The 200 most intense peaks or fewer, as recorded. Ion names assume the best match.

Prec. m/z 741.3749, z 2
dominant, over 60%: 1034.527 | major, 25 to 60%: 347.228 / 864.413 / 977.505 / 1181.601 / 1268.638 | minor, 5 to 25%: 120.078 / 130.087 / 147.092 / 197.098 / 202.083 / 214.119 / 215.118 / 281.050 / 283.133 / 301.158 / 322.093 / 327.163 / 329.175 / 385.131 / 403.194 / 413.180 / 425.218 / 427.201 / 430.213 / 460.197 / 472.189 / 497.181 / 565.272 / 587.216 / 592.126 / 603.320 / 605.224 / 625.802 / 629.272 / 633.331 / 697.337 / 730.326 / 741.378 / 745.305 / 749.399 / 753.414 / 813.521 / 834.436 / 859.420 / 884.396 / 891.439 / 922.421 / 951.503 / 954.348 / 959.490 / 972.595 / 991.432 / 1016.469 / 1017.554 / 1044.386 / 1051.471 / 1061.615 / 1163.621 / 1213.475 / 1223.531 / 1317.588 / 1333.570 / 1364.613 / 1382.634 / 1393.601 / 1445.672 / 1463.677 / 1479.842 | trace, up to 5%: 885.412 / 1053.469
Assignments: 130.087 is y1-NH3, 197.098 is b2-NH3, 202.083 is int(NS), 214.119 is b2, 301.158 is b3, 347.228 is y3, 430.213 is b4-H2O, 625.802 is y11-H2O 2+, 741.378 is prec 2+, 749.399 is y6, 864.413 is y7, 959.490 is y8-H2O, 977.505 is y8, 1034.527 is y9, 1181.601 is y10, 1268.638 is y11, 1317.588 is b12-H2O
Call: VNSFGIDC[Carbamidomethyl]LESLK
Probability correct: 0.99
Chemical formula: C64H104N16O22S
Theoretical neutral mass: 1480.7232 Da
Bond coverage: 7 of 12
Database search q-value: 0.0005
Order not shown by the fragments: V1-N2, C8-E10, S11-K13

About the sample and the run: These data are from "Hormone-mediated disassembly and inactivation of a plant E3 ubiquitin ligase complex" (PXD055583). The sample material stems from Arabidopsis thaliana. Proteolytic enzyme: trypsin. Instrument | TripleTOF 5600.